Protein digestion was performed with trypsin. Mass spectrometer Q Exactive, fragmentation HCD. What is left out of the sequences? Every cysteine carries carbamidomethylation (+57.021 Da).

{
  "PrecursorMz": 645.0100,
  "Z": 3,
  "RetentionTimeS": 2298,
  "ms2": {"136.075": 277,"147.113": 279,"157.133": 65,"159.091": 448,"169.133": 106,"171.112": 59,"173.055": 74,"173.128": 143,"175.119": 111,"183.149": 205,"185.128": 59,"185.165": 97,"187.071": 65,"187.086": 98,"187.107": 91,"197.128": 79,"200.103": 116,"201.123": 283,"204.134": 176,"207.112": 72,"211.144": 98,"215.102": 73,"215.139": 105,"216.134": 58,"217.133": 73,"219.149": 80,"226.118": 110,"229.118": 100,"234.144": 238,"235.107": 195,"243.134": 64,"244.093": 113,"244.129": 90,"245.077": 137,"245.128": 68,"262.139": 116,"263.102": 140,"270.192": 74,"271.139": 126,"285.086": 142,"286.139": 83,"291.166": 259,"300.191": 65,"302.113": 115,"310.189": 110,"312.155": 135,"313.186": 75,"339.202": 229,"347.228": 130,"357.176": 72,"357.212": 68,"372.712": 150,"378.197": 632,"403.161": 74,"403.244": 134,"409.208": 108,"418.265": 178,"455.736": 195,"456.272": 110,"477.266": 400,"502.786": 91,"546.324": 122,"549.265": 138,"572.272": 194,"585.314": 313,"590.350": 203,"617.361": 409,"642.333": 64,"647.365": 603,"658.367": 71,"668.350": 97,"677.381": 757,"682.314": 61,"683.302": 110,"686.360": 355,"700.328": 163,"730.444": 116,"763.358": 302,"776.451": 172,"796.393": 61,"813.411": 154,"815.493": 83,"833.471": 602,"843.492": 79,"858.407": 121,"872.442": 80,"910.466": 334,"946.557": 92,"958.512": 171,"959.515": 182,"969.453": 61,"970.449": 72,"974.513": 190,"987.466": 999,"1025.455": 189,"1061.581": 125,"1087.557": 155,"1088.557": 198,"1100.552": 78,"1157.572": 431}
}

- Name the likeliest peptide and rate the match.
  1. RLWETWDLGVSLVSSGK (prob. 99%)

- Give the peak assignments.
  147.11: y1, 159.09: W immonium, 171.11: internal LG, 173.13: internal SL-CO, 187.11: y2-NH3, 201.12: internal SL, 204.13: y2, 226.12: internal GVS-H2O, 229.12: internal DL, 244.13: internal GVS, 270.19: b2, 286.14: internal DLG, 291.17: y3, 300.19: internal VSL, 302.11: internal WD, 357.21: internal LGVS, 378.20: y4, 403.16: internal TWD, 456.27: b3, 477.27: y5, 585.31: b4, 590.35: y6, 658.37: a5, 668.35: b5-H2O, 677.38: y7, 686.36: b5, 776.45: y8, 813.41: b14-NH3++, 833.47: y9, 872.44: b6, 946.56: y10, 969.45: b7-H2O, 970.45: b7-NH3, 987.47: b7, 1061.58: y11, 1100.55: b8, 1157.57: b9

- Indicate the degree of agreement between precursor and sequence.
  The m/z should be 645.0108 in theory, so the error is -1.2 ppm.

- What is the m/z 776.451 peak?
  m/z 776.451 is labelled y8, which refers to the last 8 residues (VSLVSSGK), charge 1+.

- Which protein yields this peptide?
  L-threonine 3-dehydrogenase (COPRO5265_1187, B5Y9P8, Coprothermobacter proteolyticus), residues 288 to 304.